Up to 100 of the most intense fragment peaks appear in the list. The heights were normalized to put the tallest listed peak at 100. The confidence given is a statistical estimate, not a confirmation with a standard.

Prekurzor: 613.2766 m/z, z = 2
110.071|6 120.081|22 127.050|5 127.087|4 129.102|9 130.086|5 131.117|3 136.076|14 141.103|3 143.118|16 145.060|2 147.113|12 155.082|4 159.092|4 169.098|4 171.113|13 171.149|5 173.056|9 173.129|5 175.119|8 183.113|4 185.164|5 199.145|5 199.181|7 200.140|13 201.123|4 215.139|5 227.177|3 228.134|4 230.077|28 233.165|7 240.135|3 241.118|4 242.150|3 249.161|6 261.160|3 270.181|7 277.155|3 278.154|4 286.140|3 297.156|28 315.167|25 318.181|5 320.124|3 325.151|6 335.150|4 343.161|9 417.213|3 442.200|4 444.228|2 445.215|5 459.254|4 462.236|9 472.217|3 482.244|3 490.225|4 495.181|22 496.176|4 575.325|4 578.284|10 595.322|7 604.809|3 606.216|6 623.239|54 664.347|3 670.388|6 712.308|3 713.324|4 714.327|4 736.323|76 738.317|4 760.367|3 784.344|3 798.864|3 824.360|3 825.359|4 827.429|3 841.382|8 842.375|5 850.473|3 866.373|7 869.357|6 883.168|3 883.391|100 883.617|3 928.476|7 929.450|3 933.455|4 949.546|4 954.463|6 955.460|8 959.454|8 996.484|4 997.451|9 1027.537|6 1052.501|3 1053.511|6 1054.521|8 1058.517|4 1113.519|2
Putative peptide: GDGLFLQC[+57.0215]C[+57.0215]R, probability 0.99
Modifications: carbamidomethylation on C8 and carbamidomethylation on C9 | Monoisotopic mass: 1224.5380 Da | Precursor error: +0.6 ppm | Share of listed intensity explained: 53% | Bond coverage: 8 of 9 | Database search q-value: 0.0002 | Protein match: Isocitrate dehydrogenase [NAD] subunit gamma 1, mitochondrial (Idh3g, P70404) | Location: 228-237 | Species: Mus musculus | Peptide ends: one end was not made by the enzyme
Matched peaks:
883.391  y6
736.323  y5
623.239  y4
230.077  b3
315.167  a4
495.181  y3
120.081  imm F
143.118  internal GL-CO
171.113  internal GL
462.236  a5
343.161  b4
173.056  b2
175.119  y1
233.165  internal LF-CO
325.151  b4-H2O
606.216  y4-NH3
318.181  internal GLF
335.150  y2
490.225  b5
442.200  y6^2+
996.484  y7
261.160  internal LF
242.150  internal LQ
472.217  b5-H2O
286.140  internal DGL
145.060  a2

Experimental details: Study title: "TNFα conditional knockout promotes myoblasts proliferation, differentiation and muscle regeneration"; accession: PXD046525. Sample organism: Mus musculus. Conditions of this sample: material: primary myoblasts; genotype: floxed control (Tnf flox); time: 2 days differentiation; extract: cytoplasmic protein fraction. The protease used was trypsin. Instrument used: Orbitrap Exploris 480. Fragmentation used: HCD.